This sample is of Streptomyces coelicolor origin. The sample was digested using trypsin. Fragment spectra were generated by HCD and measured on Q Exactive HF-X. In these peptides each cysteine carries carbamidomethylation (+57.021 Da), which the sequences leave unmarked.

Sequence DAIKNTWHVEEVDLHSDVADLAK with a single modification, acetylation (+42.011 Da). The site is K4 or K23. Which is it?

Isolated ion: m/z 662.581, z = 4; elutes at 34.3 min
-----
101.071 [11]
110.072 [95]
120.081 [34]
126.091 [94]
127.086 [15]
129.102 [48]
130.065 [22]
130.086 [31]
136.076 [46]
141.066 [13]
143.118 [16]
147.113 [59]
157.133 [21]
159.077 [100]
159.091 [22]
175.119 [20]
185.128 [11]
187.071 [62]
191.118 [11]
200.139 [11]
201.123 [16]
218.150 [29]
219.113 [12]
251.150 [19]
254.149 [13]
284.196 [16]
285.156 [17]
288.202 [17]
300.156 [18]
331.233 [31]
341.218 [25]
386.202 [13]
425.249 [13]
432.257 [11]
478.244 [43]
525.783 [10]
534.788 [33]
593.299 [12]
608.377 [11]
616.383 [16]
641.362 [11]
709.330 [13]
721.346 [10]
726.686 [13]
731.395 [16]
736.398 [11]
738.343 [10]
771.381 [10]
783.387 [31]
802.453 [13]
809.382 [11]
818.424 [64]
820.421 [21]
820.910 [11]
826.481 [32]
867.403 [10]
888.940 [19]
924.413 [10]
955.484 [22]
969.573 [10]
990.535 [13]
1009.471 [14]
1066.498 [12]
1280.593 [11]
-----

Position of the modification: K4. Written out: DAIK(ac)NTWHVEEVDLHSDVADLAK. Agreement with y1 at 147.113, y9^2+ at 478.244 and y8 at 818.424 is found for K4 but not for K23.

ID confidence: almost certain
Peak annotations: immonium H = 110.072; immonium K(ac)-17 = 126.091; y1-18 = 129.102; y1-17 = 130.086; immonium K(ac) = 143.118; y1 = 147.113; AI-28 internal = 157.133; a2 = 159.077; immonium W = 159.091; AI internal = 185.128; b2 = 187.071; y2-18 = 200.139; y2-17 = 201.123; y2 = 218.150; LH internal = 251.150; IK(ac) internal = 284.196; K(ac)N internal = 285.156; b3 = 300.156; y3 = 331.233; K(ac)NT internal = 386.202; y9^2+ = 478.244; y10-18^2+ = 525.783; y10^2+ = 534.788; y19^3+ = 726.686; y7 = 731.395; y20^3+ = 783.387; y8 = 818.424; y16^2+ = 888.940; y9 = 955.484